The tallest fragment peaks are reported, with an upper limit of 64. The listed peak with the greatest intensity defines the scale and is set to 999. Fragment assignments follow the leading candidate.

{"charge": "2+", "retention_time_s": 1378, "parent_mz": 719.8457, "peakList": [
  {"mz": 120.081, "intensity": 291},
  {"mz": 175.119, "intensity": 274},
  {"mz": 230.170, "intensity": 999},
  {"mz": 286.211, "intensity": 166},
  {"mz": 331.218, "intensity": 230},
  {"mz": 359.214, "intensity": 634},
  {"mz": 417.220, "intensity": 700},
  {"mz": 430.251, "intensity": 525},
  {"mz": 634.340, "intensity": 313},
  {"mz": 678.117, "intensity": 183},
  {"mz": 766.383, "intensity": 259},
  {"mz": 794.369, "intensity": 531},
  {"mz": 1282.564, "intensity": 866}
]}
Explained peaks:
y1 +R 175.119
y3 +QN 417.220
b1 +(tmt)-E 359.214
b2 +A 430.251
b4 +FG 634.340
b5 +C(cam) 794.369
a1 331.218
imm. F 120.081
cleaved tag 230.170
Top candidate: (tmt)-EAFGC(cam)IDQNR (99%)
Chemical formula: C57[13C]4H96N17[15N]O20S
Calculated monoisotopic mass: 1437.6874 Da
Error: -7.3 ppm
Share of listed intensity explained: 75%
Bond coverage: 6 of 9
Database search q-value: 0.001
Organism: Danio rerio
Observed mass: 1437.677 Da

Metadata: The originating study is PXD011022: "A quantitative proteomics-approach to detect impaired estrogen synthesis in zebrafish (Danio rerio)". Source species: Danio rerio. Sample conditions: material: liver; time: 21 days exposure. Proteolytic enzyme: trypsin. Data acquired on Q Exactive.